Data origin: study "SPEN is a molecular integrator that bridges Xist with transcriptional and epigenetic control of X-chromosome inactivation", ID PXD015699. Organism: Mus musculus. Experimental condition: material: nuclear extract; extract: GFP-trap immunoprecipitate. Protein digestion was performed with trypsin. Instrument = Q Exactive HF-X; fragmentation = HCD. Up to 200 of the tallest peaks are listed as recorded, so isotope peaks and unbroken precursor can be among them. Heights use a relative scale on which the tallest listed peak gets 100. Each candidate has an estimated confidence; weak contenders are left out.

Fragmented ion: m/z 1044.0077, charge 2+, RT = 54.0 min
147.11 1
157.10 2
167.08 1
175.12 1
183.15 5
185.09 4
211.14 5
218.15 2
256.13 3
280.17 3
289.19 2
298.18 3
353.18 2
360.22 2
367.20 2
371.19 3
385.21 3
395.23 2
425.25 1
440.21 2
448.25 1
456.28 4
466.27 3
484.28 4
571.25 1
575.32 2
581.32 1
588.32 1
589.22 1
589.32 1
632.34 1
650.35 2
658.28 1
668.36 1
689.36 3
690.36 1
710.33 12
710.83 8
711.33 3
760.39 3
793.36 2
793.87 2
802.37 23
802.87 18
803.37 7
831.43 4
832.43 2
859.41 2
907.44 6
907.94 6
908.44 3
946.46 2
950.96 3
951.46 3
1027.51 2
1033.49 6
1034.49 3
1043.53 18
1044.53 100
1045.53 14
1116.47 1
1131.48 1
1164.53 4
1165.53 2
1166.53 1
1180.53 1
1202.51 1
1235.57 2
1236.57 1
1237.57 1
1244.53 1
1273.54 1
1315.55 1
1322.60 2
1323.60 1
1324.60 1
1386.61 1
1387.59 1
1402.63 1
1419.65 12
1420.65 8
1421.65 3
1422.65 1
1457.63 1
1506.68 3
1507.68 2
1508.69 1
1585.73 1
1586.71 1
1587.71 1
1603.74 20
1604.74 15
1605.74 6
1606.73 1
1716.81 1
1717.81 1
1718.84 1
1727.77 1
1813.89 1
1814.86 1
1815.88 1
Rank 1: VSSPLPSPSAMSDAANSQAAAK - almost certain, 99%
Modified residues: none | Formula: C86H143N25O33S | Calculated monoisotopic mass: 2086.0001 Da | Species: Mus musculus | Stretches of unproven order: V1-S2, S17-Q18
Peak labels: 147.11 = y1 | 218.15 = y2 | 289.19 = y3 | 360.22 = y4 | 575.32 = y6 | 689.36 = y7 | 760.39 = y8 | 831.43 = y9 | 946.46 = y10 | 1033.49 = y11 | 1164.53 = y12 | 1235.57 = y13 | 1322.60 = y14 | 1419.65 = y15 | 710.33 = y15^2 | 1506.68 = y16 | 1603.74 = y17 | 802.37 = y17^2 | 1716.81 = y18 | 1813.89 = y19 | 907.44 = y19^2 | 950.96 = y20^2 | 371.19 = b4 | 484.28 = b5 | 581.32 = b6 | 668.36 = b7 | 1402.63 = y15-NH3 | 1585.73 = y17-H2O | 1586.71 = y17-NH3 | 793.36 = y17-H2O^2 | 793.87 = y17-NH3^2 | 256.13 = b3-H2O | 353.18 = b4-H2O | 466.27 = b5-H2O | 650.35 = b7-H2O | 456.28 = a5 | 157.10 = internal SP-CO | 167.08 = internal SP-H2O | 183.15 = internal PL-CO | 185.09 = internal SP | 211.14 = internal PL | 280.17 = internal SPL-H2O | 298.18 = internal SPL | 385.21 = internal SSPL | 395.23 = internal SPLP | 440.21 = internal PSPSA | 571.25 = internal PSPSAM | 690.36 = y7 isotope | 710.83 = y15^2 isotope | 711.33 = y15^2 2nd isotope | 802.87 = y17^2 isotope | 803.37 = y17^2 2nd isotope | 832.43 = y9 isotope | 907.94 = y19^2 isotope | 908.44 = y19^2 2nd isotope | 951.46 = y20^2 isotope | 1034.49 = y11 isotope | 1165.53 = y12 isotope | 1166.53 = y12 2nd isotope | 1236.57 = y13 isotope | 1237.57 = y13 2nd isotope | 1323.60 = y14 isotope | 1324.60 = y14 2nd isotope | 1420.65 = y15 isotope | 1421.65 = y15 2nd isotope | 1422.65 = y15 3rd isotope | 1507.68 = y16 isotope | 1508.69 = y16 2nd isotope | 1587.71 = y17-NH3 isotope | 1604.74 = y17 isotope | 1605.74 = y17 2nd isotope | 1606.73 = y17 3rd isotope | 1717.81 = y18 isotope